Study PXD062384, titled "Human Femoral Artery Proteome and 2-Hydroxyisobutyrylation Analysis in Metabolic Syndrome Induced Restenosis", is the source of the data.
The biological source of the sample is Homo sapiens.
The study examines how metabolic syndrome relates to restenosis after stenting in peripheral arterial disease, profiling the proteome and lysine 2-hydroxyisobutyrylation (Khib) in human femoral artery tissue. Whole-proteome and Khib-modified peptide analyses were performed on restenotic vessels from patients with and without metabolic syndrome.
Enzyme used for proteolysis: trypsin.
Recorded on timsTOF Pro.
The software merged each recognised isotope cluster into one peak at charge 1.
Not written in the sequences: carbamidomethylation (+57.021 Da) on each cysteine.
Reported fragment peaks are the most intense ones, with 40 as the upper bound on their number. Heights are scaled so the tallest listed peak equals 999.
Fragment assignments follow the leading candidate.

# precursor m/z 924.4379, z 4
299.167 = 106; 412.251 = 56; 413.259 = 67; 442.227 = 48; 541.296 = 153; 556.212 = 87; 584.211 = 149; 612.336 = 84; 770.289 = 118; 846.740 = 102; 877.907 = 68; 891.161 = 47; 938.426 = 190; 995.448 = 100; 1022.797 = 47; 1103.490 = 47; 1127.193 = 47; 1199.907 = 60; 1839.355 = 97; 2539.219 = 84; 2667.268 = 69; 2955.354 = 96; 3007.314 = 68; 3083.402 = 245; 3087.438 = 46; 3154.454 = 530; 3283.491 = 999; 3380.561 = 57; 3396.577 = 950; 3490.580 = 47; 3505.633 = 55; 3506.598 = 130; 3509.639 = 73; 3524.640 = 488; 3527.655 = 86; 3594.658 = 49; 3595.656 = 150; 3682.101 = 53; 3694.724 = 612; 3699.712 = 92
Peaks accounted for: {"846.740": "y22+++", "2667.268": "y23 +E", "2955.354": "y25 +CQ", "3083.402": "y26 +Q", "3154.454": "y27 +A", "3283.491": "y28 +E", "3396.577": "y29 +L", "3524.640": "y30 +Q", "3595.656": "y31 +A", "299.167": "b3 +VAQ", "412.251": "b4 +L", "541.296": "b5 +E", "612.336": "b6 +A", "3007.314": "b26", "3506.598": "y30-H2O", "3694.724": "precursor", "442.227": "internal AQLE"}
Plausible peptides:
- VAQLEAQCQEPCKDTVQIHDITGKD(-h2o)CQDIANK (confidence 0.05)
- VAQLEAQCQEPCKDTVQIHD(-h2o)ITGKDCQDIANK (confidence 0.05)
- VAQLEAQCQEPCKDTVQIHDITGKDCQD(-h2o)IANK (confidence 0.05)
- VAQLEAQCQEPCKD(-h2o)TVQIHDITGKDCQDIANK (confidence 0.05)
Same sequence; the site is what is uncertain.
Measured neutral mass: 3693.722 Da